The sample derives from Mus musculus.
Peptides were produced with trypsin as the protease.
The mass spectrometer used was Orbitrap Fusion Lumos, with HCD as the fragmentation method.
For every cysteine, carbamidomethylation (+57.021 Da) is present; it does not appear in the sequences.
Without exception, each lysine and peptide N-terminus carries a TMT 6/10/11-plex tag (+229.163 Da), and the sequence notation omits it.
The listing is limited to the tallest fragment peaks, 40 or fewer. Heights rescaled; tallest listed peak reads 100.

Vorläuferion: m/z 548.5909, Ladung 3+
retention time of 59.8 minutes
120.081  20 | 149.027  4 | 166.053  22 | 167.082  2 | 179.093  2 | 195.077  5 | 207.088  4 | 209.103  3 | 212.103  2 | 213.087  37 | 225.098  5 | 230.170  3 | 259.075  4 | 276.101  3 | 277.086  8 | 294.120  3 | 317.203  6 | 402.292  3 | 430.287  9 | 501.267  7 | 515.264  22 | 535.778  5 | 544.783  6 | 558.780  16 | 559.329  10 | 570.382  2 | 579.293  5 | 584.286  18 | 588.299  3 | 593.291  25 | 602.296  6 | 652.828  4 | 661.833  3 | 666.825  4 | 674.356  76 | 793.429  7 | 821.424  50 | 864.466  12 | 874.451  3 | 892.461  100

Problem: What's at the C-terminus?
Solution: M (methionine).

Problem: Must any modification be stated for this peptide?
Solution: Yes, the peptide carries oxidation on M12.

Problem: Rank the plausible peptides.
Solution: SIEDFAHSSFQM[+15.9949]
Reliability: 0.99

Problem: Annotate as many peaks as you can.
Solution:
imm(F) 120.081
y1 166.053
internal-HS-H2O 207.088
internal-AH 209.103
internal-HS 225.098
tag ion 230.170
y2-H2O 276.101
y2-NH3 277.086
b1 317.203
a2 402.292
b2 430.287
b7 2+ 515.264
b8 2+ 558.780
b3 559.329
b9-H2O 2+ 593.291
b9 2+ 602.296
b10-H2O 2+ 666.825
b4 674.356
a5 793.429
b5 821.424
a6 864.466
b6-H2O 874.451
b6 892.461

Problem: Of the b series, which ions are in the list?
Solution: b1, b2, b3, b4, b5, b6, b7, b8 and b9.

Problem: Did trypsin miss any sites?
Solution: Count: 0.

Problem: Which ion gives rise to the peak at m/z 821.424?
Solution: The ion b5 accounts for m/z 821.424: the first 5 residues (SIEDF), charge 1+.